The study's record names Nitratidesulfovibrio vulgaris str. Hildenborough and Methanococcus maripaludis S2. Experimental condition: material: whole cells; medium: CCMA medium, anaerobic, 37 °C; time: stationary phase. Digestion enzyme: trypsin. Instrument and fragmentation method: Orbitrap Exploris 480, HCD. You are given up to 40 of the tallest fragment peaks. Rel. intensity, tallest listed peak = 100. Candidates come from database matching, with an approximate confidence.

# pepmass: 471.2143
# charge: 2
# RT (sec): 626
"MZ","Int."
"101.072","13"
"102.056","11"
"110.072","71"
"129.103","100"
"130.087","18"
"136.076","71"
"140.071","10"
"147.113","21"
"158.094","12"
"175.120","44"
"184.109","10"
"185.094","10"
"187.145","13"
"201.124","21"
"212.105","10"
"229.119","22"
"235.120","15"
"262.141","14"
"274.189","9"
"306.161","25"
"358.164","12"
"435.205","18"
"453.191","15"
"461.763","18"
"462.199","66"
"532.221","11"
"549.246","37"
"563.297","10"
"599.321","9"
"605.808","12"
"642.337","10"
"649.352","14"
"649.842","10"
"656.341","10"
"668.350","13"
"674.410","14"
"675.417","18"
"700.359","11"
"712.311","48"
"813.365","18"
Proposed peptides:
  QTYNEMR [near certain, 99%]
PTMs: none
Theoretical neutral mass: 940.4073 Da
Precursor error: +7.2 ppm
Share of listed intensity explained: 36%
Bonds covered: 6 of 6
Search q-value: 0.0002
Organism: Nitratidesulfovibrio vulgaris
Residues whose order the peaks leave open: none
Marked peaks: 175.120 y1+, 306.161 y2+, 435.205 y3+, 549.246 y4+, 712.311 y5+, 813.365 y6+, 158.094 y1-NH3+, 532.221 y4-NH3+, 212.105 b2-H2O+, 101.072 a1+, 102.056 imm. E, 136.076 imm. Y